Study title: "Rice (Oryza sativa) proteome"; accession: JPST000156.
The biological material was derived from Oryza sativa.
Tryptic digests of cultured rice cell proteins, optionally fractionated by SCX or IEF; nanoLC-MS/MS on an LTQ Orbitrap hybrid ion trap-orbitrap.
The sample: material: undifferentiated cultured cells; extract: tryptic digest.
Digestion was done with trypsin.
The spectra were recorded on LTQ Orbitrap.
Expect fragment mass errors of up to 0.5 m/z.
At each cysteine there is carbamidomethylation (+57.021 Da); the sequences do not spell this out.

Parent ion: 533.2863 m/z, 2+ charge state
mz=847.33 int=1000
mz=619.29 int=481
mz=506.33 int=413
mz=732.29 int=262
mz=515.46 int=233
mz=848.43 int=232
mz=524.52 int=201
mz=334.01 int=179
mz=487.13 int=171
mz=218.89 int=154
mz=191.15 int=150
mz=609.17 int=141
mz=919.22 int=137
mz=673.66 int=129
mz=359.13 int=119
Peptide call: AFDLLDMLK (almost certain, 99%)
Mods: none
Elemental formula: C49H80N10O14S
Monoisotopic mass: 1064.5576 Da
Precursor mass error: +0.4 ppm
Explained intensity: 80%
Bonds covered: 5 of 8
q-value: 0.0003
Order taken from the database: A1-F2, D6-L8
Fragment matches:
y4 506.33
y5 619.29
y6 732.29
y7 847.33
b2 218.89
b3 334.01
b8 919.22
a2 191.15
p-H2O++ 524.52
y7 isotope 848.43